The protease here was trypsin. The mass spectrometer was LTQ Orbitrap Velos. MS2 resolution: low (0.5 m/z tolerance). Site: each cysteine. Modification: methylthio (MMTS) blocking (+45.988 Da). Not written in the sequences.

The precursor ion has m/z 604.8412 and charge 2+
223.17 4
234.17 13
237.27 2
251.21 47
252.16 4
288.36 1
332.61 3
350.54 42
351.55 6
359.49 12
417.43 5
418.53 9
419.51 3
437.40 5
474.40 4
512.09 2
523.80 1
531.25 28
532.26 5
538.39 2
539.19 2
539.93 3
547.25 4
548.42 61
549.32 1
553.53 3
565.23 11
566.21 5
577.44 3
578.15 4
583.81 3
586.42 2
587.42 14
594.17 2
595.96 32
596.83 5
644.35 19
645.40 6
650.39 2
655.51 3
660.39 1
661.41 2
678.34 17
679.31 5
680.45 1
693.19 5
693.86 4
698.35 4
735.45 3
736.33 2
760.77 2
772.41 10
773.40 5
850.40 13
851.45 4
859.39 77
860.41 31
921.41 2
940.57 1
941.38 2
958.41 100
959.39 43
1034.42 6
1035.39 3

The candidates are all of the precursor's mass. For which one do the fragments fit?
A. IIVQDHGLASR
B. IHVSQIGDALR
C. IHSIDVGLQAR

B, i.e. IHVSQIGDALR.

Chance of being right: 0.99
Annotation: 531.25 = y5; 644.35 = y6; 772.41 = y7; 859.39 = y8; 958.41 = y9; 548.42 = y10++; 251.21 = b2; 565.23 = b5; 678.34 = b6; 735.45 = b7; 850.40 = b8; 921.41 = b9; 1034.42 = b10; 941.38 = y9-NH3; 547.25 = b5-H2O; 660.39 = b6-H2O; 223.17 = a2; 650.39 = a6; 595.96 = p-H2O++; 532.26 = y5 isotope; 566.21 = b5 isotope; 645.40 = y6 isotope; 679.31 = b6 isotope; 736.33 = b7 isotope; 773.40 = y7 isotope; 851.45 = b8 isotope; 860.41 = y8 isotope; 959.39 = y9 isotope; 1035.39 = b10 isotope